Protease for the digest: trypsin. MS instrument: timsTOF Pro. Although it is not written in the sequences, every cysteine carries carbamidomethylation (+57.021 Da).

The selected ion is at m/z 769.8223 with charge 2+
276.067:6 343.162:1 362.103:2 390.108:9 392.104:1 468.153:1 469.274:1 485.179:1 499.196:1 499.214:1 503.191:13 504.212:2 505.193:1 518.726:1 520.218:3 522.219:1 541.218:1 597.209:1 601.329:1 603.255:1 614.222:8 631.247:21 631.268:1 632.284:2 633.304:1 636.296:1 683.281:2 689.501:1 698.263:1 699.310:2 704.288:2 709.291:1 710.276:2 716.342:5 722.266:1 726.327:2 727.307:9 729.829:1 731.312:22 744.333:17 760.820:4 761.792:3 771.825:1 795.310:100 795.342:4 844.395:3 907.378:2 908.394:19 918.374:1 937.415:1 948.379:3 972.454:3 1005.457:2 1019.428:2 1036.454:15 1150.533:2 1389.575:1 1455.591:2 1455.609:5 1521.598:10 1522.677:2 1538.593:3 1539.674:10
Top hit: CDNLQIPSM(ox)ECR (firm)
PTMs: oxidation on M9 | Molecular formula: C59H99N19O23S3 | Precursor mass error: -1.5 ppm | Share of listed intensity explained: 75% | Bond coverage: 6 of 11 | Measured neutral mass: 1537.630 Da
Labelled peaks:
m/z 276.067: b2
m/z 343.162: internal-DNL
m/z 390.108: b3
m/z 469.274: internal-NLQI
m/z 485.179: b4-H2O
m/z 503.191: b4
m/z 518.726: y8++
m/z 603.255: a5
m/z 614.222: b5-NH3
m/z 631.247: b5
m/z 632.284: y10++
m/z 698.263: y5
m/z 716.342: a6
m/z 726.327: b6-H2O
m/z 727.307: b6-NH3
m/z 731.312: y6-CH4SO
m/z 744.333: b6
m/z 760.820: p-H2O++
m/z 795.310: y6
m/z 844.395: y7-CH4SO
m/z 908.394: y7
m/z 972.454: y8-CH4SO
m/z 1019.428: y8-NH3
m/z 1036.454: y8